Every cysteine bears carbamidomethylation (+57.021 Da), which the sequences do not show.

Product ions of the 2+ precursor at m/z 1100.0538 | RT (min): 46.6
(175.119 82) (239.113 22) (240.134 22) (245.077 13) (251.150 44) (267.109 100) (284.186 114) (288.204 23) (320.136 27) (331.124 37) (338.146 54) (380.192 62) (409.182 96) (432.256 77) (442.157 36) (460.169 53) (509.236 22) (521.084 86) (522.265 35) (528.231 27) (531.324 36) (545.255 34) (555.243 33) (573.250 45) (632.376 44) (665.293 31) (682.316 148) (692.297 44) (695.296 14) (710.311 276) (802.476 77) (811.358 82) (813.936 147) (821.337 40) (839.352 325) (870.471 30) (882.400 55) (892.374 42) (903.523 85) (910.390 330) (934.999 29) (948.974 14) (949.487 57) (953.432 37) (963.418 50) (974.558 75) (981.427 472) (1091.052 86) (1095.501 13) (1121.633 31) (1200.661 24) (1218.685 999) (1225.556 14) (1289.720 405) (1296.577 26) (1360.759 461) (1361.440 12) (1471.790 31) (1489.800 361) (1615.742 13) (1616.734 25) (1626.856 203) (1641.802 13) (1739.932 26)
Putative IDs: {"GSADELHEAAPFATGLTVGSLR": "99%"}
Mods: none | Chemical formula: C95H151N27O33 | Monoisotopic mass: 2198.0968 Da | Precursor mass error: -1.7 ppm | Intensity explained: 93% | Bond coverage: 16 of 21
Peak labels: {"y1": 175.12, "internal HE-CO": 239.11, "internal AAP": 240.13, "internal DE": 245.08, "internal LH": 251.15, "internal HE": 267.11, "y2": 288.20, "internal HEA-H2O": 320.14, "b4": 331.12, "internal HEA": 338.15, "internal ELH": 380.19, "internal HEAA": 409.18, "y4": 432.26, "b5-H2O": 442.16, "b5": 460.17, "internal ELHE": 509.24, "y5": 531.32, "a6": 545.26, "b6-H2O": 555.24, "b6": 573.25, "y6": 632.38, "a7": 682.32, "b7-H2O": 692.30, "b7": 710.31, "y8": 802.48, "a8": 811.36, "y16 2+": 813.94, "b8-H2O": 821.34, "b8": 839.35, "y17 2+": 870.47, "a9": 882.40, "b9-H2O": 892.37, "y9": 903.52, "b9": 910.39, "y18 2+": 935.00, "a10": 953.43, "b10-H2O": 963.42, "y10": 974.56, "b10": 981.43, "precursor-H2O 2+": 1091.05, "y11": 1121.63, "y12-H2O": 1200.66, "y12": 1218.69, "b12": 1225.56, "y13": 1289.72, "b13": 1296.58, "y14": 1360.76, "y15-H2O": 1471.79, "y15": 1489.80, "y16": 1626.86, "y17": 1739.93}

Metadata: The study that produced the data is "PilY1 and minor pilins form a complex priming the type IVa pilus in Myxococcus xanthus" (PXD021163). The sample originates from Myxococcus xanthus DK 1622. Conditions of this sample: strain: DK1622 derivative. Digest: trypsin. The mass spectrometer used for acquisition was Q Exactive.